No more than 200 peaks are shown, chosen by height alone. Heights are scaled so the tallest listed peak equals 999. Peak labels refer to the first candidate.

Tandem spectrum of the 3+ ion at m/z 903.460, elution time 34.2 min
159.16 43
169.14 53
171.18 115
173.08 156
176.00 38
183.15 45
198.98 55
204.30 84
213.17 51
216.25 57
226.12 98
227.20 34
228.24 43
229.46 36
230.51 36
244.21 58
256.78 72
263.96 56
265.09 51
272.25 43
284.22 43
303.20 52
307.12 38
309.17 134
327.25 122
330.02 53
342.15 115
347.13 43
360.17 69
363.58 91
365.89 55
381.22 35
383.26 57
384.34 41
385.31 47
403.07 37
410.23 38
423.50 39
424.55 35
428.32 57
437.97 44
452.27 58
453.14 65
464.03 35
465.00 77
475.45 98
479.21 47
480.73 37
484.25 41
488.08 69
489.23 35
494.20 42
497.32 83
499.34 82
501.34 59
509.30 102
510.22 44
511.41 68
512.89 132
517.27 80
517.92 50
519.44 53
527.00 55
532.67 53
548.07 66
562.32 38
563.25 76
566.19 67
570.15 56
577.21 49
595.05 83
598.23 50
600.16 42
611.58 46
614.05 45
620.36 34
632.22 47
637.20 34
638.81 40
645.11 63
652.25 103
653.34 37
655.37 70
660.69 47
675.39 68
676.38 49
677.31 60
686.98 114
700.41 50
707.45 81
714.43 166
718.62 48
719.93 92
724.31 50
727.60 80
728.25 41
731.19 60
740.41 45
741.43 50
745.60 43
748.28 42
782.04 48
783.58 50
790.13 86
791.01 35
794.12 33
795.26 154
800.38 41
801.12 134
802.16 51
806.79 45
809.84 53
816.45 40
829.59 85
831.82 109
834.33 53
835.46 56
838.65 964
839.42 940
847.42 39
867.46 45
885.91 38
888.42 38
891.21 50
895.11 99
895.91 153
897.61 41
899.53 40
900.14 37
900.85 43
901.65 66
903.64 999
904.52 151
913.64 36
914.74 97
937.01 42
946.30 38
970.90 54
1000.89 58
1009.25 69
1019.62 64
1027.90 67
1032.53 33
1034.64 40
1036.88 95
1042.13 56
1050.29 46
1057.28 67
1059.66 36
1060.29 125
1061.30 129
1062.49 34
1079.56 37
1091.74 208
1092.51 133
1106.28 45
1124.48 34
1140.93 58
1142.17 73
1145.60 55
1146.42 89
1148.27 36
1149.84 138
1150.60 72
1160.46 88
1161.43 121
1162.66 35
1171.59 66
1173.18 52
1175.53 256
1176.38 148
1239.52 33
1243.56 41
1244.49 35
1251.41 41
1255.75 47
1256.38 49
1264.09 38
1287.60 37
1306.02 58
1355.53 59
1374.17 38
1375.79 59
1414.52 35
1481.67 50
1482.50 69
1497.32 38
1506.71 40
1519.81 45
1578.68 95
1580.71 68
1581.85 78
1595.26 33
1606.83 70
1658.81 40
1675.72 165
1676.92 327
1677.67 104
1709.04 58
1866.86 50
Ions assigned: b2 (198.98); y2 (303.20); y5^2+ or b3-18 (309.17); b3 (327.25); b5-18 (509.30); b6 (598.23); b7 (655.37); y6 (714.43); y14^2+ (790.13); y7 or b8-17 (801.12); y15^2+ (838.65); y16^2+ (895.11); b17-17^2+ or b17-18^2+ (895.91); b10 (1032.53); b20-18^2+ (1036.88); y9 (1060.29); b22^2+ (1146.42); y11 (1287.60); y13 (1481.67); y14 (1578.68); y15 (1675.72)
Potential peptides:
- TPQTVAGYTIPPGHQVC(cam)VSPTVNQR at M+1	moderate, 80%
- anything else	very low, 20%

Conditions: The study covers Homo sapiens and Human coronavirus OC43. Experimental condition: strain: HEK293; material: cells. The digesting enzyme was trypsin. Acquisition details: instrument Orbitrap Fusion Lumos, fragmentation HCD. Fragment tolerance: 0.5 m/z.